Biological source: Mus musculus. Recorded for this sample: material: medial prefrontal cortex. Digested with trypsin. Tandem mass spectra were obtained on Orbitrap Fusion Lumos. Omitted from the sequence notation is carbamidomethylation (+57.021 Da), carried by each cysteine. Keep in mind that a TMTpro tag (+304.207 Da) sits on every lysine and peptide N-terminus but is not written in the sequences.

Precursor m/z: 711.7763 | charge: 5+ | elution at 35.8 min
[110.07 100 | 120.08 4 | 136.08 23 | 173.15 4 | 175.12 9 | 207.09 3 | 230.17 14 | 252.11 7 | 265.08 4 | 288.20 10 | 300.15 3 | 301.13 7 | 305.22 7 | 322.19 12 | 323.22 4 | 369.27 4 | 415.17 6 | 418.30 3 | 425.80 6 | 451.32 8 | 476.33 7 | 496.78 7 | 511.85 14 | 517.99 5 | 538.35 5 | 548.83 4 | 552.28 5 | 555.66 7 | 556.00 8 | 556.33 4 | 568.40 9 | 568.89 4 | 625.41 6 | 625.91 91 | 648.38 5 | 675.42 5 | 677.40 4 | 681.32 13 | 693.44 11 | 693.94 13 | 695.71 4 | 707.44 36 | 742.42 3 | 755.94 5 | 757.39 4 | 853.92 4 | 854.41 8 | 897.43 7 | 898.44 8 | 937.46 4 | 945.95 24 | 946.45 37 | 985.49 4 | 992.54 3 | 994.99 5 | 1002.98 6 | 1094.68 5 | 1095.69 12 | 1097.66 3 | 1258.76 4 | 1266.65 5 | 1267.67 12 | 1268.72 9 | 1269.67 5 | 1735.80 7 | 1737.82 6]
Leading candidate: KLTALDYHNPSGFNCKDETEFR (near certain, 99%)
Mods: only the fixed ones
Matched intensity: 66%
Bonds covered: 15 of 21
Protein: RNA transcription, translation and transport factor protein (RTRAF, Q9CQE8)
Position in protein: 5-26
Protein's organism: Mus musculus
Neutral mass: 3553.845 Da
Residues whose order the peaks leave open: G12-D17, T19-E20
Peak identities:
110.07: imm. H
120.08: imm. F
136.08: imm. Y
175.12: y1
252.11: internal HN
305.22: tag ion
322.19: y2
369.27: b1^2+
415.17: internal YHN
425.80: b2^2+
476.33: b3^2+
511.85: b4^2+
552.28: y4
555.66: b9^3+
556.00: b9^3+ isotope
568.40: b5^2+
625.91: b6^2+
681.32: y5
707.44: b7^2+
853.92: y11^2+
854.41: y11^2+ isotope
897.43: y12^2+
937.46: y13-17^2+
945.95: y13^2+
946.45: y13^2+ isotope
1002.98: y14^2+